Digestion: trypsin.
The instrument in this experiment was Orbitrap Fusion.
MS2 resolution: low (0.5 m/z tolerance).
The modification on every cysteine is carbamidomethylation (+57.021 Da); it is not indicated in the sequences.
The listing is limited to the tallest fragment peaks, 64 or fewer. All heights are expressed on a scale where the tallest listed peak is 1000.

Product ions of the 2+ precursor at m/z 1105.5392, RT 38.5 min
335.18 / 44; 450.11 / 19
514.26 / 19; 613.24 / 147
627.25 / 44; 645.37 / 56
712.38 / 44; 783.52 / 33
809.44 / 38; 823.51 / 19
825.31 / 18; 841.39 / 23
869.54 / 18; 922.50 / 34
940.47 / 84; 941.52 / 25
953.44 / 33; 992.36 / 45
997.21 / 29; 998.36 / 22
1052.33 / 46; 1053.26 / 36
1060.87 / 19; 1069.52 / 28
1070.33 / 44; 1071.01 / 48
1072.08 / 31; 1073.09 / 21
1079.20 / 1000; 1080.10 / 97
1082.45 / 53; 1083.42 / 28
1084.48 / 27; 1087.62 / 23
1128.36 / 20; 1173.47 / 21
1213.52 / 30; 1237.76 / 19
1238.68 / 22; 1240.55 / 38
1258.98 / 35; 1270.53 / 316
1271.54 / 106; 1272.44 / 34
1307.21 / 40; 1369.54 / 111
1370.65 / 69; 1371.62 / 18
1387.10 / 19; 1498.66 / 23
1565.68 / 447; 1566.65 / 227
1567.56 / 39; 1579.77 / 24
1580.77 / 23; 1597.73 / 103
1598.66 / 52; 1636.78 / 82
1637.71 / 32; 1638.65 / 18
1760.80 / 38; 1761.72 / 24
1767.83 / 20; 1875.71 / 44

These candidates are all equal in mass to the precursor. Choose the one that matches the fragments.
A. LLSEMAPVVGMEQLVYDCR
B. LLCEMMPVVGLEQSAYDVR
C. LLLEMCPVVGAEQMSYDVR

A fits best. How many b and y ions match? 24 for A, 3 for B and 1 for C.

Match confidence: almost certain
Assignments: y(2) 335.18, y(3) 450.11, y(4) 613.24, b(6)-18 627.25, b(6) 645.37, y(5) 712.38, y(13)(2+) 783.52, y(6) 825.31, b(8) 841.39, b(9)-18 922.50, b(9) 940.47, b(9)+i 941.52, y(7) 953.44, y(17)(2+) 992.36, y(8) 1082.45, y(8)+i 1083.42, y(9) 1213.52, b(12)-17 1240.55, y(10) 1270.53, y(10)+i 1271.54, y(11) 1369.54, y(11)+i 1370.65, b(14) 1498.66, y(13) 1565.68, y(13)+i 1566.65, b(15)-18 1579.77, b(15) 1597.73, b(15)+i 1598.66, y(14) 1636.78, y(14)+i 1637.71, b(16) 1760.80, b(16)+i 1761.72, y(15) 1767.83